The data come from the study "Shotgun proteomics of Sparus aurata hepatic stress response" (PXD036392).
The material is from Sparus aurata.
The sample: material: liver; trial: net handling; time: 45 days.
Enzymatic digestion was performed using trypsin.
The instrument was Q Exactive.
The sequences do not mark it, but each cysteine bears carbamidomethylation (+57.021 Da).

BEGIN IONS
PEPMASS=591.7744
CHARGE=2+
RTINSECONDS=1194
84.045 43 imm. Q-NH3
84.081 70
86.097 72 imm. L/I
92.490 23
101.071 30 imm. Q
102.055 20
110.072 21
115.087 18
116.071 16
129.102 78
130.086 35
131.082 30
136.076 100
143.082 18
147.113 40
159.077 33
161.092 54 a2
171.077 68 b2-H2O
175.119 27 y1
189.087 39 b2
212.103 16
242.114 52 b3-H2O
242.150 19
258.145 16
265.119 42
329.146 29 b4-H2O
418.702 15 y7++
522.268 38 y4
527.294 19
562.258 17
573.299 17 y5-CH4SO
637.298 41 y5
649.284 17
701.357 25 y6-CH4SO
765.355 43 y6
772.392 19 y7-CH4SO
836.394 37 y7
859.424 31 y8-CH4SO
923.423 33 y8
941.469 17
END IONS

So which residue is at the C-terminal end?
Arginine, R.

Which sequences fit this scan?
1. TSASAQDSM[+15.9949]IR, 99%

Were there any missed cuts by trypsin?
Count: 0.

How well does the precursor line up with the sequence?
Since the calculated m/z is 591.7746, the error works out to -0.3 ppm.

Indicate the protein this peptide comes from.
Platelet-activating factor acetylhydrolase (PLA2G7, A0A671VME2), residues 195 to 205.